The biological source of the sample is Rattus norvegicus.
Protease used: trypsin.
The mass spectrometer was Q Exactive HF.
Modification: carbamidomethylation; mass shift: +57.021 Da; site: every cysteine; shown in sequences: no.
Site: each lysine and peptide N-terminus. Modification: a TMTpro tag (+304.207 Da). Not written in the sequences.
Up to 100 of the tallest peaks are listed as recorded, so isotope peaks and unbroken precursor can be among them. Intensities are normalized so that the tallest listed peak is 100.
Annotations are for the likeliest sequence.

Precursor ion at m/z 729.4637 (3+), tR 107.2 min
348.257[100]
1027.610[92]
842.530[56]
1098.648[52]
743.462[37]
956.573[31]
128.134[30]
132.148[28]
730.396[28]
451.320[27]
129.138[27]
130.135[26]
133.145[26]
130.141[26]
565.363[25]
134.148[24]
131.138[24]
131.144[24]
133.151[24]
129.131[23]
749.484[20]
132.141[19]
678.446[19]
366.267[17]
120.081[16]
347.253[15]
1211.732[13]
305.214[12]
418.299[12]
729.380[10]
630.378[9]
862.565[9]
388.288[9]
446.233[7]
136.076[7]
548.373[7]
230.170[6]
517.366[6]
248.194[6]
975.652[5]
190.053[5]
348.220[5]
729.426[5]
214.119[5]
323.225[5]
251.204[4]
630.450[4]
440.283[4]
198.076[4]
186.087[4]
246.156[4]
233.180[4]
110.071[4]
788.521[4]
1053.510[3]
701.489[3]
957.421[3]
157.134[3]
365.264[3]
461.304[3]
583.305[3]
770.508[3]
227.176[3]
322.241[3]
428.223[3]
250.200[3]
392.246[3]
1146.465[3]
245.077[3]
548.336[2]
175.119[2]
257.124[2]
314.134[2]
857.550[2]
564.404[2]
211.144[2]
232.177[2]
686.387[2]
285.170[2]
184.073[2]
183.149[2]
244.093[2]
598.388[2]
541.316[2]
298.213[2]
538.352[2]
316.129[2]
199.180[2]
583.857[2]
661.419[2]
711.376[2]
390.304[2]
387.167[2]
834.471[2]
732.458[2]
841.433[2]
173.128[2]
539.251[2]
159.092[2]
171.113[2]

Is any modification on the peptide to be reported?
Modifications to report: none.

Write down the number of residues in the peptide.
15 residues long.

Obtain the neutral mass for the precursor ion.
2185.369 Da, found by subtracting 1.00728 from the m/z and multiplying the difference by 3.

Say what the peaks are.
ion	m/z
y1+ +K	451.32
y2+ +N	565.36
y3+ +L	678.45
y4+ +A	749.48
y5+ +L	862.57
y6+ +L	975.65
b1+ +L	418.30
b3+ +PD	630.38
b4+ +L	743.46
b5+ +V	842.53
b6+ +N	956.57
b7+ +A	1027.61
b8+ +A	1098.65
b9+ +I	1211.73
y2-NH3+	548.34
y3-NH3+	661.42
y4-NH3+	732.46
a1+	390.30
NA internal	186.09
IL-CO internal	199.18
VN internal	214.12
IL internal	227.18
NAA internal	257.12
AIL internal	298.21
tag ion	305.21
reporter ion	128.13
reporter ion	129.13
reporter ion	129.14
reporter ion	130.14
reporter ion	130.14
reporter ion	131.14
reporter ion	131.14
reporter ion	132.14
reporter ion	132.15
reporter ion	133.15
reporter ion	133.15
reporter ion	134.15

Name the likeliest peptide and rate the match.
LPDLVNAAILLALNK
Confidence: 0.99
Also possible: -

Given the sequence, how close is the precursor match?
Error -0.1 ppm vs. calculated m/z 729.4638.

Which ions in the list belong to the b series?
b1, b3, b4, b5, b6, b7, b8 and b9.

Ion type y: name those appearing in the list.
y1, y2, y3, y4, y5 and y6.

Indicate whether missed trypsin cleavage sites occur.
No site was missed.